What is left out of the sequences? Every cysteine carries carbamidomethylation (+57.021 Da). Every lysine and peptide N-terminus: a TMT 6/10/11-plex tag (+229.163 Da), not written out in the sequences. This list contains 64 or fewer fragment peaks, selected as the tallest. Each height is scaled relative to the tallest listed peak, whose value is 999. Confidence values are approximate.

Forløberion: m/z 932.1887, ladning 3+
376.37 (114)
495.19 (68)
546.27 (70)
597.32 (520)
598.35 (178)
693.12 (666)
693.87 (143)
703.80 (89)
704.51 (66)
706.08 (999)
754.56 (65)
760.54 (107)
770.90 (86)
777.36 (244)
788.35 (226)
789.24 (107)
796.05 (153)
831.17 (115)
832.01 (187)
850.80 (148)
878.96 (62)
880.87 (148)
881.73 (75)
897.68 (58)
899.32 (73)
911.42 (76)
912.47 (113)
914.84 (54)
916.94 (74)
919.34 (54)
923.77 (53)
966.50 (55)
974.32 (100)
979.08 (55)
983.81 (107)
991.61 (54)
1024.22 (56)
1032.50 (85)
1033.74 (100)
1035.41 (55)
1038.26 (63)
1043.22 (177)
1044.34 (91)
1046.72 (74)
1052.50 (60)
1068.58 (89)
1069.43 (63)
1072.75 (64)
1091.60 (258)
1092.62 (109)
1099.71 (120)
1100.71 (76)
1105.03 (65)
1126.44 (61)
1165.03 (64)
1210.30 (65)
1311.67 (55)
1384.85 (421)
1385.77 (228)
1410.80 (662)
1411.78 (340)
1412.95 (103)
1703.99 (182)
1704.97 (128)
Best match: EPGLINLCANVPPVPGNILPPEVR - 90%
Molecular formula: C123[13C]4H209N32[15N]O35S
Calculated mass: 2793.5414 Da
From protein: PAX-interacting protein 1 (PAXIP1, Q6ZW49)
Protein positions: 286-309
Observed mass: 2793.544 Da
Peaks accounted for:
546.27 → y10(2+)
597.32 → y5
598.35 → y5 M+1
693.12 → y13(2+)
706.08 → b11(2+)
754.56 → b12(2+)
966.50 → b7
1043.22 → b18(2+)
1091.60 → y10
1092.62 → y10 M+1
1099.71 → b19(2+)
1311.67 → b10
1384.85 → y13
1385.77 → y13 M+1
1410.80 → b11
1411.78 → b11 M+1
1703.99 → b14
1704.97 → b14 M+1

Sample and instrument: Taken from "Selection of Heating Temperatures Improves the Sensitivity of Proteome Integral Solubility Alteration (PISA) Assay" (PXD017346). organism=Homo sapiens. Conditions of this sample: material: cell line lysate. The protein sample was treated with trypsin for digestion. Spectra from Orbitrap Fusion, fragmentation method CID. Expect fragment mass errors of up to 0.5 m/z.